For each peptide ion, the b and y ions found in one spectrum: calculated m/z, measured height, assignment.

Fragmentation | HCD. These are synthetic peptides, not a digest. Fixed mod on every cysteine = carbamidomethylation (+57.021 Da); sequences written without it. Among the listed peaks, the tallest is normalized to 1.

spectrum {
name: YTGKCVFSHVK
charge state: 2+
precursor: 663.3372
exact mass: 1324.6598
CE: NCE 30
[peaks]
{147.1128, 0.33} y1
{246.1812, 0.31} y2
{265.1183, 0.25} b2
{383.2401, 0.25} y3
{470.2722, 0.31} y4
{502.7709, 0.28} y8^2
{531.2817, 0.81} y9^2
{540.7502, 0.44} b9^2
{581.8055, 0.76} y10^2
{590.2844, 0.39} b10^2
{617.3406, 0.29} y5
{716.4090, 0.31} y6
{876.4396, 1.00} y7
{943.4342, 0.11} b8
{1061.5560, 0.55} y9
{1080.4932, 0.09} b9
}

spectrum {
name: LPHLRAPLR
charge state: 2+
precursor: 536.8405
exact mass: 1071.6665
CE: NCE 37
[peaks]
{175.1190, 1.00} y1
{211.1441, 0.13} b2
{288.2030, 0.02} y2
{344.7163, 0.03} b6^2
{348.2030, 0.10} b3
{363.2427, 0.04} y6^2
{385.2558, 0.13} y3
{393.2427, 0.04} b7^2
{431.7721, 0.17} y7^2
{456.2929, 0.16} y4
{480.2985, 0.36} y8^2
{612.3940, 0.02} y5
{617.3882, 0.05} b5
{725.4781, 0.04} y6
{785.4781, 0.03} b7
{862.5370, 0.05} y7
{898.5621, 0.14} b8
{959.5897, 0.01} y8
}

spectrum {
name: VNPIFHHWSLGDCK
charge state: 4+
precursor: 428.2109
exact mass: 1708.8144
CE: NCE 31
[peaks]
{147.1128, 0.28} y1
{214.1186, 0.31} b2
{307.1435, 1.00} y2
{430.2244, 0.05} b11^3
{467.2240, 0.08} y11^3
{479.1919, 0.73} y4
{499.5750, 0.22} y12^3
{501.7267, 0.14} y8^2
{570.2562, 0.14} y9^2
{592.2759, 0.26} y5
{643.7904, 0.42} y10^2
{679.3079, 0.43} y6
{700.3324, 0.18} y11^2
{865.3873, 0.29} y7
{1002.4462, 0.26} y8
}

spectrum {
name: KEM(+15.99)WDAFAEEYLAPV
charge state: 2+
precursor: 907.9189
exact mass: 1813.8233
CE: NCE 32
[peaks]
{215.1390, 1.00} y2
{286.1761, 0.09} y3
{405.1802, 0.01} b3
{462.6996, 0.01} b7^2
{498.2182, 0.03} b8^2
{562.7395, 0.03} b9^2
{591.2595, 0.01} b4
{627.2608, 0.05} b10^2
{706.2865, 0.03} b5
{777.3236, 0.05} b6
{924.3920, 0.08} b7
{995.4291, 0.08} b8
{1124.4717, 0.07} b9
{1253.5143, 0.17} b10
{1416.5776, 0.06} b11
{1529.6617, 0.02} b12
{1600.6989, 0.04} b13
}

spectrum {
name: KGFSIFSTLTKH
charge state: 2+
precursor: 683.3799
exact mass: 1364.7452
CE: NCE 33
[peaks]
{156.0768, 1.00} y1
{186.1237, 0.03} b2
{284.1717, 0.07} y2
{333.1921, 0.04} b3
{385.2194, 0.04} y3
{420.2242, 0.03} b4
{498.3035, 0.02} y4
{517.2875, 0.01} y9^2
{533.3082, 0.04} b5
{590.8217, 0.01} y10^2
{599.3511, 0.02} y5
{680.3766, 0.03} b6
{686.3832, 0.03} y6
{767.4086, 0.02} b7
{833.4516, 0.07} y7
{868.4564, 0.03} b8
{946.5356, 0.02} y8
{981.5404, 0.04} b9
{1033.5676, 0.02} y9
{1082.5880, 0.05} b10
{1180.6361, 0.01} y10
{1210.6830, 0.05} b11
{1237.6576, 0.02} y11
}

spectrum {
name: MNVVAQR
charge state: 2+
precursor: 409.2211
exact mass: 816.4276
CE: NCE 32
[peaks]
{175.1190, 0.27} y1
{237.1452, 0.01} y4^2
{246.0907, 0.75} b2
{303.1775, 0.08} y2
{345.1591, 0.12} b3
{374.2146, 0.82} y3
{444.2275, 0.01} b4
{473.2831, 1.00} y4
{572.3515, 0.72} y5
{686.3944, 0.58} y6
}

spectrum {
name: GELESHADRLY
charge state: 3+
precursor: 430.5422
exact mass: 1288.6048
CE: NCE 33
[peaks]
{182.0812, 0.11} y1
{187.0713, 0.27} b2
{295.1652, 0.02} y2
{300.1554, 0.01} b3
{327.1481, 0.01} b6^2
{387.6983, 0.75} y6^2
{431.2143, 0.60} y7^2
{451.2664, 0.19} y3
{495.7356, 0.25} y8^2
{552.2776, 0.29} y9^2
{566.2933, 0.30} y4
{637.3304, 1.00} y5
{653.2889, 0.01} b6
{774.3893, 0.22} y6
{861.4213, 0.36} y7
{990.4639, 0.08} y8
}

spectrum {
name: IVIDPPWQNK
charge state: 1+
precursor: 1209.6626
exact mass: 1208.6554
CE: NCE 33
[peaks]
{213.1598, 0.02} b2
{261.1557, 0.01} y2
{389.2143, 0.01} y3
{441.2708, 0.01} b4
{538.3235, 0.01} b5
{575.2936, 0.04} y4
{635.3763, 0.01} b6
{672.3464, 0.11} y5
{769.3992, 1.00} y6
{821.4556, 0.02} b7
{884.4261, 0.01} y7
{949.5142, 0.03} b8
{997.5101, 0.01} y8
{1063.5571, 0.01} b9
}

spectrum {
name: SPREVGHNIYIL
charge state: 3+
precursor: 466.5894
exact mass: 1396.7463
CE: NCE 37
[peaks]
{132.1019, 0.18} y1
{245.1860, 0.02} y2
{382.1959, 0.33} b7^2
{439.2174, 1.00} b8^2
{470.2358, 0.01} b4
{495.7594, 0.12} b9^2
{569.3042, 0.02} b5
{577.2911, 0.02} b10^2
{626.3256, 0.08} b6
{763.3846, 0.09} b7
{877.4275, 0.03} b8
{990.5115, 0.01} b9
}